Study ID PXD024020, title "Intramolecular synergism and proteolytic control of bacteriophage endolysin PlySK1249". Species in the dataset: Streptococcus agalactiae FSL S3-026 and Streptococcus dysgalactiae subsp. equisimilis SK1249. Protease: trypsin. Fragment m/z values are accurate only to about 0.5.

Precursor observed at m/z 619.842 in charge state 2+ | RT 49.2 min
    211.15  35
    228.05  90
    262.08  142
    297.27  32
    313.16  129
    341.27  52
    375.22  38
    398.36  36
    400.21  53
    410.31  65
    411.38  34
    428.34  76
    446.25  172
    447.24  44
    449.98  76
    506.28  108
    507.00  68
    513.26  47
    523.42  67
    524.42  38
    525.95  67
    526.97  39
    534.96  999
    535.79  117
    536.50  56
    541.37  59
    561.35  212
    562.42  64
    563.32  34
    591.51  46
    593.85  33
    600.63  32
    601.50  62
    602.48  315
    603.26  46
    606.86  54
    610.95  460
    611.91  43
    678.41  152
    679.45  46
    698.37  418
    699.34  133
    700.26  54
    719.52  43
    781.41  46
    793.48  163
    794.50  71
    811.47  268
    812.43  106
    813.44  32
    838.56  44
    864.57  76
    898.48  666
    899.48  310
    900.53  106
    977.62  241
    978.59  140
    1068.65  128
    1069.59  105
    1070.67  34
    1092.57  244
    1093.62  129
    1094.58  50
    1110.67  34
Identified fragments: 228.05 [b3], 262.08 [y2], 313.16 [a4], 341.27 [b4], 375.22 [y3], 400.21 [a5], 410.31 [b5-H2O], 446.25 [y4], 447.24 [y4+i], 506.28 [y9(2+)], 523.42 [b6-H2O], 534.96 [y10(2+)], 541.37 [b6], 561.35 [y5], 562.42 [y5+i], 591.51 [y11(2+)], 610.95 [prec-H2O(2+)], 678.41 [b7], 679.45 [b7+i], 698.37 [y6], 699.34 [y6+i], 793.48 [b8], 811.47 [y7], 812.43 [y7+i], 864.57 [b9], 898.48 [y8], 899.48 [y8+i], 977.62 [b10], 978.59 [b10+i], 1068.65 [y10], 1069.59 [y10+i], 1092.57 [b11], 1093.62 [b11+i]
Best match: GIGLSLHDAIDK - 0.99
Mods: none | Formula: C54H91N15O18 | Explained intensity: 77% | Cleavages seen: 11 of 11 | From protein: Membrane protein (tmpC_2, A0A0H1U3E5) | Protein positions: 103-114 | Protein's organism: Streptococcus agalactiae | Termini: one end was not made by the enzyme